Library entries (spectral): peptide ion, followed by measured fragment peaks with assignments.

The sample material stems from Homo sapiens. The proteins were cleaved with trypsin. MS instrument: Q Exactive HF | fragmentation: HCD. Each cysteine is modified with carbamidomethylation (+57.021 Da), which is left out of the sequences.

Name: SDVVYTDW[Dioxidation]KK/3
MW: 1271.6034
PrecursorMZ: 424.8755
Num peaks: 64
120.081 8
126.055 5
129.102 23 y1-H2O
130.087 5 y1-NH3
131.082 10
136.076 89 Imm-Y
136.088 6
143.118 6
146.061 4
147.113 7 y1
154.049 4
157.061 54
158.093 5
160.076 9
171.150 35
172.151 4
174.055 14
175.072 29 a2
175.119 17
178.087 15
184.109 5
185.057 4 b2-H2O
187.108 31
189.087 9
192.102 6
199.144 10
203.066 22 b2
210.026 15
211.008 4
212.021 19
215.103 16
217.082 10
223.108 92
235.145 20
237.124 7
251.103 6
256.128 7
258.146 4
265.118 5
271.177 4
275.207 8 y2
288.203 100
288.240 4
299.172 12
302.134 5 b3
302.679 4
310.138 5
312.134 7
334.105 6
347.168 6
403.231 9
435.154 7 int(TDW[Dioxidation])
476.250 10 y3-NH3
493.279 10 y3
500.283 47
518.292 9
597.335 46
608.307 14 y4
631.381 12
691.340 4 y5-H2O
709.352 37 y5
855.409 4
872.413 37 y6
971.482 5 y7
Est. probability: 90%

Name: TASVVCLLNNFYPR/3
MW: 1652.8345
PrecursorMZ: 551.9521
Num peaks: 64
120.071 3
120.081 83 Imm-F
129.102 3
133.043 11 Imm-C(cam)
136.076 69 Imm-Y
145.097 31 a2
159.092 5
159.113 11 int(SV-CO)
173.092 16 b2
175.119 18 y1
181.097 3
187.108 9 int(SV)
187.143 8
201.123 7
204.134 5
209.091 4
215.139 5
229.094 5 int(NN)
232.140 7
242.113 10 b3-H2O
246.127 7 int(CL-CO)
249.124 4
255.144 13 y2-NH3
260.106 6 int(VC)
272.172 28 y2
274.122 5 int(CL)
283.144 78 y4-NH3++
286.177 3 int(SVV)
310.140 6
311.139 18 int(FY)
313.187 3
341.181 10 b4-H2O
351.203 11
359.190 5 b4
373.191 4 int(VCL)
395.229 4
401.194 4
418.218 15
428.201 4
435.234 18 y3
440.251 4 b5-H2O
458.262 6 b5
527.281 3
531.303 37
535.326 7
582.304 17 y4
600.283 4 b6-H2O
618.292 4 b6
646.331 34
664.366 11
679.320 5 y5-NH3
696.346 16 y5
713.361 4 b7-H2O
776.342 6
793.395 100
810.388 42 y6
821.356 4
878.501 3
906.448 7 y7-NH3
923.471 13 y7
950.531 5
956.461 18
1036.555 5 y8
1196.580 6 y9
Est. probability: 99%

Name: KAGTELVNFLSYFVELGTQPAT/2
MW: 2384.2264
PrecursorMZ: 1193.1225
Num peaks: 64
120.081 20 Imm-F
129.102 10
136.076 16 Imm-Y
141.066 6 int(GT-H2O)
141.102 27 int(PA-CO)
159.076 5 int(GT)
169.097 57 int(PA)
173.092 15 y2-H2O
191.103 19 y2
208.109 4
212.102 5 int(TQ-H2O)
215.139 5 int(EL-CO)
219.149 7 int(FV-CO)
225.122 5 int(EL-H2O)
229.119 7 int(VE)
230.113 7 int(TQ)
234.123 4 int(NF-CO)
243.134 4 int(EL)
247.144 8 int(FV)
254.149 5
262.119 5 int(NF)
269.124 10 int(GTQ-H2O)
270.145 36 y3-H2O
287.135 7 int(GTQ)
288.155 100 y3
311.138 5 int(YF)
365.181 9
375.203 5 int(NFL)
376.185 8 int(FVE)
381.176 5
382.209 9
383.191 7
398.210 14
400.219 8 int(LGTQ)
401.202 6 int(GTEL)
416.214 7 y4
487.250 5 b5
493.240 4
497.234 4
500.272 4
511.252 6 int(FLSY)
539.246 4 int(YFVE)
571.307 4
572.331 5
600.335 10 b6
610.318 5
626.278 5
653.337 5
687.366 5 y7
699.403 22 b7
739.371 5
813.447 10 b8
814.437 5
960.515 14 b9
1073.599 22 b10
1142.618 12 b11-H2O
1160.631 14 b11
1305.691 6 b12-H2O
1323.696 20 b12
1470.765 15 b13
1569.827 13 b14
1698.873 10 b15
1811.981 5
1812.949 4
Est. probability: 99%